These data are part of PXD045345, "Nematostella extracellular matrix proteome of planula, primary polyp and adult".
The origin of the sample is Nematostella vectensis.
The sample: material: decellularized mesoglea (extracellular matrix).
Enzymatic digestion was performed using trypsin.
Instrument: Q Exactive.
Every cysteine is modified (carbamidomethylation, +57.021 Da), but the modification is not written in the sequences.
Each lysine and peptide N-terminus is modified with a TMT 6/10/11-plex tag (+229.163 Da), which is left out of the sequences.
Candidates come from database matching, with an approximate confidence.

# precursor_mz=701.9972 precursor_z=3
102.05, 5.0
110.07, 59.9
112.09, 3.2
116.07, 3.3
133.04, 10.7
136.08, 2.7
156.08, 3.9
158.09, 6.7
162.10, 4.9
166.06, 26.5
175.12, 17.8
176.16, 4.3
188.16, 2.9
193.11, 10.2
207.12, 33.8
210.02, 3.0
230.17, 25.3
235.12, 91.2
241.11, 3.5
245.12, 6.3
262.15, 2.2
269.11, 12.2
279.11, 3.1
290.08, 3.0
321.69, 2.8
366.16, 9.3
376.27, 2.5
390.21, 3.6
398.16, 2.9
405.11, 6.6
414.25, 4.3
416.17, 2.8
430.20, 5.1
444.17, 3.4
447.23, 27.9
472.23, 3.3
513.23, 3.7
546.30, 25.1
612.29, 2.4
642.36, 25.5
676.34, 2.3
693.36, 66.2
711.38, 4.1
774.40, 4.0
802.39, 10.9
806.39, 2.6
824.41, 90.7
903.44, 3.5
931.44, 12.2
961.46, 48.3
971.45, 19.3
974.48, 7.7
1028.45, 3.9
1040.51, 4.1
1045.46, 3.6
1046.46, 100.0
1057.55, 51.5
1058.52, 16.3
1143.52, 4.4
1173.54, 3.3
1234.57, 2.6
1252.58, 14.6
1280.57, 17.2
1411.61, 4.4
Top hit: PSDICEDPHMFVGGASR (prob. 0.99)
Modified residues: only the fixed ones; Molecular formula: C86[13C]4H139N24[15N]O29S2; Monoisotopic mass: 2102.9716 Da; Error: -0.9 ppm; Cleavages seen: 13 of 16; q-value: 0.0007; Taxon: Nematostella vectensis; Observed mass: 2102.970 Da; Stretches of unproven order: P1-S2, D3-I4, G14-A15
Fragment assignments:
102.05 → E immonium
110.07 → H immonium
112.09 → R-17 immonium
133.04 → C(cam) immonium
158.09 → y1-17
175.12 → y1
207.12 → int PH-28
230.17 → whole tag
235.12 → int PH
241.11 → int HM-28
245.12 → y2-17
262.15 → y2
269.11 → int HM
279.11 → int MF
290.08 → int CE
366.16 → int PHM
390.21 → y4
405.11 → int CED
414.25 → b2
416.17 → int HMF
430.20 → y5-17
447.23 → y5
472.23 → y9-18^2+
513.23 → int PHMF
546.30 → y6
612.29 → int PHMFV
642.36 → b4
676.34 → y7-17
693.36 → y7
774.40 → a5
802.39 → b5
806.39 → y8-18
824.41 → y8
903.44 → a6
931.44 → b6
961.46 → y9
1028.45 → b7-18
1040.51 → y10-18
1046.46 → b7
1058.52 → y10
1143.52 → b8
1173.54 → y11
1252.58 → a9
1280.57 → b9
1411.61 → b10